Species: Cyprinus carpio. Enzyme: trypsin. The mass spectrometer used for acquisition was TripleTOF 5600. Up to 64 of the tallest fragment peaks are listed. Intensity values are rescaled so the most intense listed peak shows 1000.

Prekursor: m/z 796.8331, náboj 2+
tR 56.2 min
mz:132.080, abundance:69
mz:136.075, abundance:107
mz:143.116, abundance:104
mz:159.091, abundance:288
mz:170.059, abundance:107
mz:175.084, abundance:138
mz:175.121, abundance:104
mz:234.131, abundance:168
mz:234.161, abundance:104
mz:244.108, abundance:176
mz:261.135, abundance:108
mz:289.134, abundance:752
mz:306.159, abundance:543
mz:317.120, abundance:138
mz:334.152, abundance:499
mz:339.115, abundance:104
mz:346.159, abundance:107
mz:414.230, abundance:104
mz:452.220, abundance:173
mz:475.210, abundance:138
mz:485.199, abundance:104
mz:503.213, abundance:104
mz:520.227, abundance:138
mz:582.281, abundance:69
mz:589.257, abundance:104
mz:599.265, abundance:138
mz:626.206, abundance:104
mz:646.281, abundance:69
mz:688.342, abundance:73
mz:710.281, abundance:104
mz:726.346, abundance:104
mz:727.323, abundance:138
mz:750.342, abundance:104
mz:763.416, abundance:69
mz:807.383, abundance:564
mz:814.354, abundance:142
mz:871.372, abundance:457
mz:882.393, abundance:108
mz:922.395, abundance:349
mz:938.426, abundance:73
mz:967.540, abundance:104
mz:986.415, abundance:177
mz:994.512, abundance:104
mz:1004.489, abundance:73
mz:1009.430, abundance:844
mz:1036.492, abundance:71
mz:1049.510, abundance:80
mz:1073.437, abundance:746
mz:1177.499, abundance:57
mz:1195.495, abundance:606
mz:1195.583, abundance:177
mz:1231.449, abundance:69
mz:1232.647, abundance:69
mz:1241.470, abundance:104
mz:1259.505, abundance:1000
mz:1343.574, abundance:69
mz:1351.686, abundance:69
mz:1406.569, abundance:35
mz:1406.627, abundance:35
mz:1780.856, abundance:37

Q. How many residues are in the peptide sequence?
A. Residues: 12.

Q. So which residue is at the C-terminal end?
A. Arginine, written R.

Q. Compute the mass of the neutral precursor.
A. A neutral mass of 1591.652 Da follows from (m/z − 1.00728) × 2.

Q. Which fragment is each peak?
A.
* 175.121 = y1 +R
* 452.220 = y3 +NY
* 599.265 = y4 +M(+15.99)
* 727.323 = y5 +Q
* 814.354 = y6 +S
* 871.372 = y7 +G
* 986.415 = y8 +D
* 1073.437 = y9 +S
* 1259.505 = y10 +W
* 1406.569 = y11 +F
* 334.152 = b2 +WF
* 520.227 = b3 +W
* 710.281 = y5-NH3
* 485.199 = y8-NH3^2
* 1009.430 = y9-CH4SO
* 589.257 = b4-H2O
* 306.159 = a2
* 136.075 = imm(Y)
* 159.091 = imm(W)

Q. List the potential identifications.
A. WFWSDGSQM(+15.99)NYR
Posterior probability: 99%

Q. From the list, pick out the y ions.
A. y1, y3, y4, y5, y6, y7, y8, y9, y10 and y11.

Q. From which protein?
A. C-type lectin domain-containing protein (A0A8C2BE98), residues 92 to 103; the same sequence is also encoded elsewhere (other genes: 5).